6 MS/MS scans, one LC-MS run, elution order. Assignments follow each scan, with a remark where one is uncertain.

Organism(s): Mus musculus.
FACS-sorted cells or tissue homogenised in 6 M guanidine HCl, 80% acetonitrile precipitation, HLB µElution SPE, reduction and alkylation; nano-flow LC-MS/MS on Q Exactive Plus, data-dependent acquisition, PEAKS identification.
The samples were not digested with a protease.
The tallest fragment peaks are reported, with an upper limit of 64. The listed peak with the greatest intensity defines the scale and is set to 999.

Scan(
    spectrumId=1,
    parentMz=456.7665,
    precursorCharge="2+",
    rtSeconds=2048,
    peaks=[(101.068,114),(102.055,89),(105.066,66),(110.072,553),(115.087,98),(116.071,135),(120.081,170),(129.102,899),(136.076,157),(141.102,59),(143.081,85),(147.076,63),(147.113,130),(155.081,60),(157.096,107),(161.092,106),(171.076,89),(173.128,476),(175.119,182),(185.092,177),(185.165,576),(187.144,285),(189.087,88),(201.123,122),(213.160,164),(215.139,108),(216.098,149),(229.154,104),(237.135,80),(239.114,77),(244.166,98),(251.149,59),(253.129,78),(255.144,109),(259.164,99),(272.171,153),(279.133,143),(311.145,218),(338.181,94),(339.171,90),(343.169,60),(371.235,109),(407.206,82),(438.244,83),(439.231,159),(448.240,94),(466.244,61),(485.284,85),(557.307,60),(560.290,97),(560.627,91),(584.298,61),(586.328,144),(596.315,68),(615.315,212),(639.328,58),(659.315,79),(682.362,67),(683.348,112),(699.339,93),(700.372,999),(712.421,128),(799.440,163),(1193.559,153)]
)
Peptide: IVNTNVPR
Certainty: 99%
Close rivals: none
Theoretical neutral mass: 911.5189 Da; Order taken from the database: none
What each peak is:
175.119,y1
185.165,a2
213.160,b2
255.144,y2-NH3
272.171,y2
371.235,y3
485.284,y4
586.328,y5
682.362,y6-H2O
683.348,y6-NH3
700.372,y6
799.440,y7

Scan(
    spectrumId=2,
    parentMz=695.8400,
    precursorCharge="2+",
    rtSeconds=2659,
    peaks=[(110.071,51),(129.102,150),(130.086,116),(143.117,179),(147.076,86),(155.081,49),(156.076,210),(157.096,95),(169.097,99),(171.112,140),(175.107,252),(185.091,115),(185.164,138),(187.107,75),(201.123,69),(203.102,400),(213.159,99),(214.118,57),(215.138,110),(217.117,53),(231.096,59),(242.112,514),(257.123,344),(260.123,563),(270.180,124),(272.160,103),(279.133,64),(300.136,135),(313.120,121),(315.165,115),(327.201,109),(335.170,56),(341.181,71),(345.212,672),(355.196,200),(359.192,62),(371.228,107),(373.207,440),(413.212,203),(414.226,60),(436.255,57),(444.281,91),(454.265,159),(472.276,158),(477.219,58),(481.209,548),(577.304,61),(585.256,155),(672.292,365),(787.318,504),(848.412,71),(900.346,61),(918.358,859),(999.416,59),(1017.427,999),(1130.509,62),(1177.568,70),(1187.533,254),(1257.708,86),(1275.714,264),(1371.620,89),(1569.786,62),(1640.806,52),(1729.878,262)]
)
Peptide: no peptide assigned
A peptide near this m/z would explain some peaks: TTGIVMDSGDGVTH, charge 2, m/z 695.32; its peaks: y1 156.076, b2 203.102, y2 257.123, b3 260.123, b4 373.207, y4 413.212, b5 472.276, y7 672.292, y8 787.318, y9 918.358, y10 1017.427, y11 1130.509, y12 1187.533

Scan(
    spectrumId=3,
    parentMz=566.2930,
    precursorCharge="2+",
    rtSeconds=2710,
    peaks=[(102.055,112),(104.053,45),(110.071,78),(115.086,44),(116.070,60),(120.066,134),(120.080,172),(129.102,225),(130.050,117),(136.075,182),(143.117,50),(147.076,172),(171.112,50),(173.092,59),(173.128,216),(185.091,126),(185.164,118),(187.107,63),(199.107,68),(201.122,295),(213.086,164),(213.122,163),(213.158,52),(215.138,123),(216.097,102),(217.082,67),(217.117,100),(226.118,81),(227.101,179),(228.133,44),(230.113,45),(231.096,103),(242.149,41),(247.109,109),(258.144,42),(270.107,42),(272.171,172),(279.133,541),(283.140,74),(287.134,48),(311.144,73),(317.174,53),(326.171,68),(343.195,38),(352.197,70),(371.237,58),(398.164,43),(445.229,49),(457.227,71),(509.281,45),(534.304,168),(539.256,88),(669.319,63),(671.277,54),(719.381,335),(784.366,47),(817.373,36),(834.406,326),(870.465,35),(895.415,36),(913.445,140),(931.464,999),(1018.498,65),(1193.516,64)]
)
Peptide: LSPDGQYVPR
Certainty: 99%
Close rivals: none
Theoretical neutral mass: 1130.5720 Da; Order taken from the database: G5-Q6, P9-R10
What each peak is:
136.075,Imm-Y
173.128,a2
201.122,b2
270.107,PDG internal
272.171,y2
371.237,y3
398.164,PDGQ internal
457.227,y8-H2O^2
534.304,y4
719.381,y6
817.373,y7-NH3
834.406,y7
913.445,y8-H2O
931.464,y8
1018.498,y9

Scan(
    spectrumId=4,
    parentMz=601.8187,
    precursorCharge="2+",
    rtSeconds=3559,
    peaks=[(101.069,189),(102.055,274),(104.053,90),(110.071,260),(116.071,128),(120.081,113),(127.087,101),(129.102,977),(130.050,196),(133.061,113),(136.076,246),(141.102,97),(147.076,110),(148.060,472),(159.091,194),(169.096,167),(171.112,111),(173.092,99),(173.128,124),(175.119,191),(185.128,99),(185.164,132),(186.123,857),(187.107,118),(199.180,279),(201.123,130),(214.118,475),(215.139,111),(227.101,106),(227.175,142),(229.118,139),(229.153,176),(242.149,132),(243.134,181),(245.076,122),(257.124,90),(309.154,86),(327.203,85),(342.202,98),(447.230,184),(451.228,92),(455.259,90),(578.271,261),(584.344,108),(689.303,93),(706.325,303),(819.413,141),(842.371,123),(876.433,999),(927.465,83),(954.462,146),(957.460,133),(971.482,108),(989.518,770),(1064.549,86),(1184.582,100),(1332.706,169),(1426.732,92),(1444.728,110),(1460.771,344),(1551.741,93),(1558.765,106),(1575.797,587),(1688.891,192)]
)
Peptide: not identified

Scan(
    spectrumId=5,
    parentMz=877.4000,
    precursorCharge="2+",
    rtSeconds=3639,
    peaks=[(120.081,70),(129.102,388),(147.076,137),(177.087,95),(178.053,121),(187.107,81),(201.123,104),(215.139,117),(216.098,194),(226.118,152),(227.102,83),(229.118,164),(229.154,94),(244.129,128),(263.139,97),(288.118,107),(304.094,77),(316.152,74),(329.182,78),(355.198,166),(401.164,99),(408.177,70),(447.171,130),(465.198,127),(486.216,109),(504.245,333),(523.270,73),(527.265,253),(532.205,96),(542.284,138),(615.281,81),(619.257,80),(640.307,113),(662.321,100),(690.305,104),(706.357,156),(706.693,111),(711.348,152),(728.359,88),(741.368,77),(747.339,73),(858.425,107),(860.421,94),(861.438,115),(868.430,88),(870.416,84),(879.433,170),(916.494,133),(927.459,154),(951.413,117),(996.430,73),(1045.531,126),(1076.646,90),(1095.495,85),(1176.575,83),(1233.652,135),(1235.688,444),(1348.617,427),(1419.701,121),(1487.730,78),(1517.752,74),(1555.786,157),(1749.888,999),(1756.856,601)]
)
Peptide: no peptide assigned
A peptide near this m/z would explain some peaks: SQLKTVC(cam)VEMGDVESA, charge 2, m/z 876.91; its peaks: y2 177.087, b2 216.098, b3 329.182, b8 916.494, b9 1045.531, b10 1176.575, b12 1348.617

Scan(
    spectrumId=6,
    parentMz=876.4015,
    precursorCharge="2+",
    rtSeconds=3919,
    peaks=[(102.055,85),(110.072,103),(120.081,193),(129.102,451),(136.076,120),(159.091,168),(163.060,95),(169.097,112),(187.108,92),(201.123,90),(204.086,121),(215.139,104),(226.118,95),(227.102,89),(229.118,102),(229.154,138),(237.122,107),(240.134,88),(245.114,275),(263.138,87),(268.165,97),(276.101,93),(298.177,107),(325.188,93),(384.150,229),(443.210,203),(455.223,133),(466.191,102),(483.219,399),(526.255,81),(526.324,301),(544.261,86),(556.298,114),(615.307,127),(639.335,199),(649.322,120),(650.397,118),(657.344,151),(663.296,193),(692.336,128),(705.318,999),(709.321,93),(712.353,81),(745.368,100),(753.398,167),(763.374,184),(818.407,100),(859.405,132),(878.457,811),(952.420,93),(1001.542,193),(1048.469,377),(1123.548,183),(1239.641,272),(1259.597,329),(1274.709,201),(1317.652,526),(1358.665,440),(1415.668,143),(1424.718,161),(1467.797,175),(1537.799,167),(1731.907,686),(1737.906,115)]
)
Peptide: not identified